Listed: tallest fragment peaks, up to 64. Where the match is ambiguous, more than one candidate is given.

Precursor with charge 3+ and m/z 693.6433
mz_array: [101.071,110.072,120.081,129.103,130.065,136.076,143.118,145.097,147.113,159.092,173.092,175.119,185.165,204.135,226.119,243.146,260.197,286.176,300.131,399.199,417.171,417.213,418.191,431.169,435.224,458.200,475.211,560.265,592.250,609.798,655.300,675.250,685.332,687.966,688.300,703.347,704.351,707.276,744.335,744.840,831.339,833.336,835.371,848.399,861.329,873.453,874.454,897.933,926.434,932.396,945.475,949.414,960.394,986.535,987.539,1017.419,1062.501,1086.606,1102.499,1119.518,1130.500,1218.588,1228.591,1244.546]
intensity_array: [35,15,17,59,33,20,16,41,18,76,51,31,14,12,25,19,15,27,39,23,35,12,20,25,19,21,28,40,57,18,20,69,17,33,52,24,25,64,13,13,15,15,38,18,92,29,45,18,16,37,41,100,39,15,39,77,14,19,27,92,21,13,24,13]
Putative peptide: DRADC[Carbamidomethyl]GWVGINKDQC[Carbamidomethyl]ER
P(correct): 0.99
Alternatives: -
Chemical formula: C83H131N29O30S2 | Calculated monoisotopic mass: 2077.9058 Da | Precursor mass error: +1.1 ppm | Explained intensity: 59% | Bonds covered: 11 of 16 | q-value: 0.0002 | Protein match: Integumentary mucin C.1-like (LOC116298803, A0A6P8IC48) | Protein positions: 143-159 | Order taken from the database: R2-D4, C5-G6, Q14-E16
Identified fragments:
m/z 949.414: y7
m/z 861.329: b7
m/z 1119.518: y9
m/z 1017.419: b9
m/z 159.092: imm. W
m/z 675.250: b6
m/z 707.276: y5
m/z 592.250: y4
m/z 688.300: precursor-NH3^3+ M+1
m/z 560.265: y9^2+
m/z 960.394: b8
m/z 835.371: y6
m/z 932.396: y7-NH3
m/z 101.071: imm. Q
m/z 687.966: precursor-NH3^3+
m/z 175.119: y1
m/z 475.211: y7^2+
m/z 1102.499: y9-NH3
m/z 431.169: b7^2+
m/z 458.200: b4
m/z 1130.500: b10
m/z 655.300: y16^3+
m/z 418.191: y6^2+
m/z 243.146: int(NK)
m/z 609.798: y10^2+
m/z 833.336: a7
m/z 1062.501: y8
m/z 1218.588: y10
m/z 744.840: b13^2+ M+1
m/z 1244.546: b11
m/z 744.335: b13^2+

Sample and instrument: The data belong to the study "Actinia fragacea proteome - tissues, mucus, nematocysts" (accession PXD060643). Sampled organism(s): Actinia fragacea. Conditions of this sample: extract: SDT buffer protein extract, trypsin digest. enzyme=trypsin. Acquired on Q Exactive HF with HCD.